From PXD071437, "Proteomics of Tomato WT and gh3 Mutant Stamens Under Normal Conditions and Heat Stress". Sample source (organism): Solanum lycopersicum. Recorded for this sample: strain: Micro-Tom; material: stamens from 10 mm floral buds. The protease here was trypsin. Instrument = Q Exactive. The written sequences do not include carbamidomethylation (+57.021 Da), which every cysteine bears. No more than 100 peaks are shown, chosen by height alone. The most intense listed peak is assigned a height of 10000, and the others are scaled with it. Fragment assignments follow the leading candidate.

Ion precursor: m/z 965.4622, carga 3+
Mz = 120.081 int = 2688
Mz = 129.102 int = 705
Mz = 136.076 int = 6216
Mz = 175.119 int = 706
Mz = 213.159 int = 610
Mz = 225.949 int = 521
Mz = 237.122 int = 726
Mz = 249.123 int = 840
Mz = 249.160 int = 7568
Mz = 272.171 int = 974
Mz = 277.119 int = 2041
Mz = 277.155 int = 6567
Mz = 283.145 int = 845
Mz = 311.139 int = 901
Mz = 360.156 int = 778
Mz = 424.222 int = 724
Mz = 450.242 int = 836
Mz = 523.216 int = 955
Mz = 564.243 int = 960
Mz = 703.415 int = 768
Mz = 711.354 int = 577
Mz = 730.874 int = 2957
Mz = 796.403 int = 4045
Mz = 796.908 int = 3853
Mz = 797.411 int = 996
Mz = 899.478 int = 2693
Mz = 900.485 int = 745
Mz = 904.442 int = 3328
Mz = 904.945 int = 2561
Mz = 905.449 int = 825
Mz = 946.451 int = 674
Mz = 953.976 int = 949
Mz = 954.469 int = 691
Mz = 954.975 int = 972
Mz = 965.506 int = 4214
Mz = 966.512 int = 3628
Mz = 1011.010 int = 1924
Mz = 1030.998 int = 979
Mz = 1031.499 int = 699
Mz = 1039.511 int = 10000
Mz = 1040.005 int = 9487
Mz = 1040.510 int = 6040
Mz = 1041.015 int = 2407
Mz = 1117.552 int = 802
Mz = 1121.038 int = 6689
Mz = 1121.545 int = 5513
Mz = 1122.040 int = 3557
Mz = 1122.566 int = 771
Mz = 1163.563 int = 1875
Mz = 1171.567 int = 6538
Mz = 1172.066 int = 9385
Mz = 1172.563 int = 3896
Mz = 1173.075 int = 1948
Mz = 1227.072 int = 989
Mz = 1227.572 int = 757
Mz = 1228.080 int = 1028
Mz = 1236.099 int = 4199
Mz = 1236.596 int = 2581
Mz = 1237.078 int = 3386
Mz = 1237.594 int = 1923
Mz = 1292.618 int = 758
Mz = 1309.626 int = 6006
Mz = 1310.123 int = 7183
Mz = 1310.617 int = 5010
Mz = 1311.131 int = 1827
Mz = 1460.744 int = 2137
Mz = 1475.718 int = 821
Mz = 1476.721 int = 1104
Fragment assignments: 175.119 (y1 +R), 272.171 (y2 +P), 899.478 (y7), 450.242 (y7 2+), 711.354 (y11 2+), 796.403 (y13 2+ +VA), 904.442 (y15 2+ +TD), 953.976 (y16 2+ +V), 1011.010 (y17 2+ +N), 1039.511 (y18 2+ +G), 1121.038 (y19 2+ +Y), 1171.567 (y20 2+ +T), 1236.099 (y21 2+ +E), 1309.626 (y22 2+ +F), 277.155 (b2 +IY), 424.222 (b3 +F), 1475.718 (y12-NH3), 1030.998 (y18-NH3 2+), 1227.072 (y21-H2O 2+), 249.160 (a2), 249.123 (FE-CO internal), 277.119 (FE internal), 283.145 (YF-CO internal), 311.139 (YF internal), 120.081 (imm F), 136.076 (imm Y), 796.908 (y13 2+ iso1), 797.411 (y13 2+ iso2), 900.485 (y7 iso1), 904.945 (y15 2+ iso1), 905.449 (y15 2+ iso2), 954.469 (y16 2+ iso1), 954.975 (y16 2+ iso2), 1031.499 (y18-NH3 2+ iso1), 1040.005 (y18 2+ iso1), 1040.510 (y18 2+ iso2), 1041.015 (y18 2+ iso3), 1121.545 (y19 2+ iso1), 1122.040 (y19 2+ iso2), 1172.066 (y20 2+ iso1), 1172.563 (y20 2+ iso2), 1227.572 (y21-H2O 2+ iso1), 1228.080 (y21-H2O 2+ iso2), 1236.596 (y21 2+ iso1), 1310.123 (y22 2+ iso1), 1310.617 (y22 2+ iso2), 1476.721 (y12-NH3 iso1)
Top hit: IYFETYGNVTDVAIMYDQQTNRPR (99%)
Precursor error: -2.0 ppm | Share of listed intensity explained: 82% | Cleavages seen: 13 of 23 | Taxon: Solanum lycopersicum | Order not shown by the fragments: I1-Y2, T10-D11, V12-A13, I14-D17, Q18-R22